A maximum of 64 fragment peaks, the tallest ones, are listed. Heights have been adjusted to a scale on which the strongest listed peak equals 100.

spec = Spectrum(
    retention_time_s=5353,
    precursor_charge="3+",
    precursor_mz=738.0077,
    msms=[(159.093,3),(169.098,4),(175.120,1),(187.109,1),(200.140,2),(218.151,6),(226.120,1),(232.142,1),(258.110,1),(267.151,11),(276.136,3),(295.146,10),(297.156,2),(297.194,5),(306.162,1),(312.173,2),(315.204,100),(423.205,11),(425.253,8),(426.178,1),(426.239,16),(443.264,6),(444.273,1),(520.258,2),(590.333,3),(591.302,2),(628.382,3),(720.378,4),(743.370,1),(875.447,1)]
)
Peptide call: ETM[Oxidation]SYLWHEFEDPDLKR (confidence 0.60)
Observed mass: 2211.001 Da
Peak annotations: imm. W at 159.093, y1 at 175.120, y3-NH3++ at 200.140, y5 at 628.382

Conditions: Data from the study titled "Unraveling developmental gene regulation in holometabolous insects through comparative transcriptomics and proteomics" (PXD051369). The sample was prepared from Bombyx mori. Conditions of this sample: material: whole animal; time: egg, freshly laid (white); stage: egg. The proteins were cleaved with trypsin. Acquisition details: instrument Orbitrap Exploris 480, fragmentation HCD.